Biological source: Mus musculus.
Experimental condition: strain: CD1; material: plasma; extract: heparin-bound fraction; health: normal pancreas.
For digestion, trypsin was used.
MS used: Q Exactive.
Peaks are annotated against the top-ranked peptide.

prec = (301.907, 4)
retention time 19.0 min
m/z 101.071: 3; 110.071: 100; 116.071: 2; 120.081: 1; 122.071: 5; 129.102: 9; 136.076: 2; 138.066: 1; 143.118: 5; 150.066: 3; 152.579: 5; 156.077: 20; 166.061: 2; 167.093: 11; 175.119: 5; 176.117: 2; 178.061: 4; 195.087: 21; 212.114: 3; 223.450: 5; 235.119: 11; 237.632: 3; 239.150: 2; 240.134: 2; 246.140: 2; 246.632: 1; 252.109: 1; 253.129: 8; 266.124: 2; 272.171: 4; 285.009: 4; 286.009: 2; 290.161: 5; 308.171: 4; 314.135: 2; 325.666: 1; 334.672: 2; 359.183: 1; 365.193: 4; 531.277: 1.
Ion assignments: 101.071 immonium Q; 110.071 immonium H; 138.066 y1-H2O; 156.077 y1; 167.093 a2; 195.087 b2; 235.119 y2-H2O; 246.632 y4-NH3++; 252.109 int(GHG); 253.129 y2; 266.124 int(HQ); 290.161 b3-H2O; 308.171 b3; 365.193 b4
Candidates:
#1 HGLGHGHQKPH (99%)
Calculated mass: 1203.6010 Da
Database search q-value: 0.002
Observed mass: 1203.599 Da
Cleavage: one end was not made by the enzyme